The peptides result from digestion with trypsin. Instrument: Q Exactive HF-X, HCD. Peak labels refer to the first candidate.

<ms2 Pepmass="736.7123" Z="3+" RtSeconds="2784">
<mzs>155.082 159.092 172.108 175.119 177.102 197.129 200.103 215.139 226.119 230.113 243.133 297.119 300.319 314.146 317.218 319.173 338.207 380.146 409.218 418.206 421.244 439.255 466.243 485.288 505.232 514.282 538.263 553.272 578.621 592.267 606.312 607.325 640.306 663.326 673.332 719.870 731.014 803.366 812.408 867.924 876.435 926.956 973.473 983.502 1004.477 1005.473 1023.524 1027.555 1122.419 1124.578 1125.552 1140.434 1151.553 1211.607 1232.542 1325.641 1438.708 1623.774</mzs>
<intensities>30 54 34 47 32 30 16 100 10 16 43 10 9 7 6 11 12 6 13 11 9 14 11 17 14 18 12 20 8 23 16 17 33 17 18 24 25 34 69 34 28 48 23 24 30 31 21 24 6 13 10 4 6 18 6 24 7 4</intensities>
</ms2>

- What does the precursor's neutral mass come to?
  First m/z − 1.00728, then × 3: 2207.115 Da.

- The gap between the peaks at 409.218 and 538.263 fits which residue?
  The two peaks differ by 129.045; this matches glutamate (E), residue mass 129.043.

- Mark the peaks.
  175.119 = y1; 215.139 = a2; 230.113 = int(TQ); 243.133 = b2; 314.146 = int(QGQ); 338.207 = b3-H2O; 409.218 = y3; 439.255 = b4-H2O; 538.263 = y4; 606.312 = y11²⁺; 663.326 = y12²⁺; 719.870 = y13²⁺; 812.408 = y15²⁺; 867.924 = y16-NH3²⁺; 876.435 = y16²⁺; 926.956 = y17²⁺; 983.502 = y18²⁺; 1023.524 = y9; 1124.578 = y10; 1211.607 = y11; 1325.641 = y12; 1438.708 = y13

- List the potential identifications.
  EILTQGQLNSTSGVNKESFR
How sure: 99%

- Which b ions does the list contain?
  b2.